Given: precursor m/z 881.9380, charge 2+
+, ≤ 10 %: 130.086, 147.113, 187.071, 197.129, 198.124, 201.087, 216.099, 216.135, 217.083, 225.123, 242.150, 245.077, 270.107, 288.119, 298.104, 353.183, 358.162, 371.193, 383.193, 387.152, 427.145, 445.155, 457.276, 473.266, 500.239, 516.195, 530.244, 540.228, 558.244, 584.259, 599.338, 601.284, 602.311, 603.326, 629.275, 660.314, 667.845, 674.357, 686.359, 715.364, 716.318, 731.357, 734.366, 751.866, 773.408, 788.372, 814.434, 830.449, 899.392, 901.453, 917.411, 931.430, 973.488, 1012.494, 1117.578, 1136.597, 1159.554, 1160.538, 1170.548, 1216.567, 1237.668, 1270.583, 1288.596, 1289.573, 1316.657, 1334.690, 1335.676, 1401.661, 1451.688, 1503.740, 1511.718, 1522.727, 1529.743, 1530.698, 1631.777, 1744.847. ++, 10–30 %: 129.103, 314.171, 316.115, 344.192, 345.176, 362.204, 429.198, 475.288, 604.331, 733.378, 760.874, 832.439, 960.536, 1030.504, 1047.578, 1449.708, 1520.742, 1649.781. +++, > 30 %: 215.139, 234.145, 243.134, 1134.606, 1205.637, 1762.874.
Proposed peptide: LEADEASSKVEELQSK (prob. 99%)
Modifications: none | Calculated mass: 1761.8632 Da | Mass error: -1.0 ppm | Explained intensity: 91% | Source protein: Tropomyosin (BJF96_g1428, A0A2J8D5W4) | Observed mass: 1761.861 Da
What each peak is: 147.11: y1; 234.15: y2; 362.20: y3; 475.29: y4; 604.33: y5; 733.38: y6; 832.44: y7; 960.54: y8; 1047.58: y9; 1134.61: y10; 1205.64: y11; 603.33: y11²⁺; 1334.69: y12; 667.85: y12²⁺; 1449.71: y13; 1520.74: y14; 760.87: y14²⁺; 1649.78: y15; 243.13: b2; 314.17: b3; 429.20: b4; 558.24: b5; 629.28: b6; 716.32: b7; 931.43: b9; 1030.50: b10; 1159.55: b11; 1288.60: b12; 1401.66: b13; 1529.74: b14; 129.10: y1-H2O; 130.09: y1-NH3; 216.14: y2-H2O; 344.19: y3-H2O; 345.18: y3-NH3; 457.28: y4-H2O; 715.36: y6-H2O; 814.43: y7-H2O; 1117.58: y10-NH3; 1316.66: y12-H2O; 1503.74: y14-NH3; 751.87: y14-H2O²⁺; 1631.78: y15-H2O; 225.12: b2-H2O; 540.23: b5-H2O; 1012.49: b10-H2O; 1270.58: b12-H2O; 1511.72: b14-H2O; 215.14: a2; 530.24: a5; 601.28: a6; 1762.87: prec; 187.07: int(AD); 201.09: int(EA); 216.10: int(QS); 217.08: int(DE-CO); 242.15: int(LQ); 245.08: int(DE); 270.11: int(EAS-H2O); 288.12: int(EAS); 298.10: int(EAD-H2O); 316.12: int(EAD); 353.18: int(ELQ-H2O); 358.16: int(VEE); 371.19: int(ELQ); 387.15: int(ADEA); 445.16: int(EADE); 500.24: int(EELQ)

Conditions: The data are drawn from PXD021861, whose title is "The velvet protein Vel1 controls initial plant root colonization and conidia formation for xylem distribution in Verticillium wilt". The sample comes from Verticillium dahliae JR2. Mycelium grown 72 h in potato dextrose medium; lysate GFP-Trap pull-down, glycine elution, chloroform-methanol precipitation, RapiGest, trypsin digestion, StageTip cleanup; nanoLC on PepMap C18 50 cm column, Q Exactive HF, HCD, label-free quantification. Digested with trypsin. Instrument: Q Exactive HF. Where isotope peaks gave a fragment's charge, it was converted to its singly charged m/z.